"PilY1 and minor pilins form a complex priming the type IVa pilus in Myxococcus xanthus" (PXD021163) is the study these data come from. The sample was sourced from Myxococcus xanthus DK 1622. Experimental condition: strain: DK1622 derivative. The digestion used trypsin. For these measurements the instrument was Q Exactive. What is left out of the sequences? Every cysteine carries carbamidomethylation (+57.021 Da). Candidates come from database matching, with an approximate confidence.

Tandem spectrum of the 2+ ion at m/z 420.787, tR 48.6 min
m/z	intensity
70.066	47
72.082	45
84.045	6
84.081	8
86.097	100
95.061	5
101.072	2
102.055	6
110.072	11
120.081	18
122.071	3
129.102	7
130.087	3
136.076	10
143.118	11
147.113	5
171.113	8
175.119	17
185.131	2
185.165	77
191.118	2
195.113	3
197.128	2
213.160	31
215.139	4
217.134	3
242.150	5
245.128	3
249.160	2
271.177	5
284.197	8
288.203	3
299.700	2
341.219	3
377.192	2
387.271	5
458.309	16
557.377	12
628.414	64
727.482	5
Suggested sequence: LVAVAVIR, 99%
Mods: none
Elemental formula: C39H73N11O9
From protein: Uncharacterized protein (MXAN_4150, Q1D4U8)
Location: 274-281
Interpreted peaks: imm V 72.082; imm L/I 86.097; internal VA-CO 143.118; internal VA 171.113; y1 175.119; a2 185.165; b2 213.160; internal AVA 242.150; y2-NH3 271.177; b3 284.197; y2 288.203; internal VAVA 341.219; y3 387.271; y4 458.309; y5 557.377; y6 628.414; y7 727.482